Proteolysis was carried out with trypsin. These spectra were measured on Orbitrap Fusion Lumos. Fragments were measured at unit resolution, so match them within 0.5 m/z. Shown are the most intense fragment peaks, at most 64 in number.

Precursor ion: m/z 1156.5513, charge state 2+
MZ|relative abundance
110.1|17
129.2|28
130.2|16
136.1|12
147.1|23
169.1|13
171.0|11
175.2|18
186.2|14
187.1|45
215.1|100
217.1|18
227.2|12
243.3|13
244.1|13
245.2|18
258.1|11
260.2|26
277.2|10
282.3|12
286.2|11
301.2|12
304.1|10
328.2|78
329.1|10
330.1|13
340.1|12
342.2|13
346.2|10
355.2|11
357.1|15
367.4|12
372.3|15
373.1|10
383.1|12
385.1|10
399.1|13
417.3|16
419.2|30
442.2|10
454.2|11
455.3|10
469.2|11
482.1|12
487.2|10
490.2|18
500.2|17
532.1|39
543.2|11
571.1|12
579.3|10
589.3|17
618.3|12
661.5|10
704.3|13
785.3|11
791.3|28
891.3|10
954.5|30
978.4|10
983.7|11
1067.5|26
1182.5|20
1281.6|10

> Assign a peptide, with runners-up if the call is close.
TLLMGDDPTSVDLYSDVDDIK (99%)

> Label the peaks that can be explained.
147.1 y_1; 260.2 y_2; 490.2 y_4; 589.3 y_5; 704.3 y_6; 791.3 y_7; 954.5 y_8; 1067.5 y_9; 1182.5 y_10; 1281.6 y_11; 215.1 b_2; 328.2 b_3; 187.1 a_2; 136.1 imm. Y

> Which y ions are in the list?
y1, y2, y4, y5, y6, y7, y8, y9, y10 and y11.

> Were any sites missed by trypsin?
Missed sites: 0.

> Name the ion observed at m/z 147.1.
m/z 147.1 corresponds to y_1, i.e. the last residue (K), charge 1+.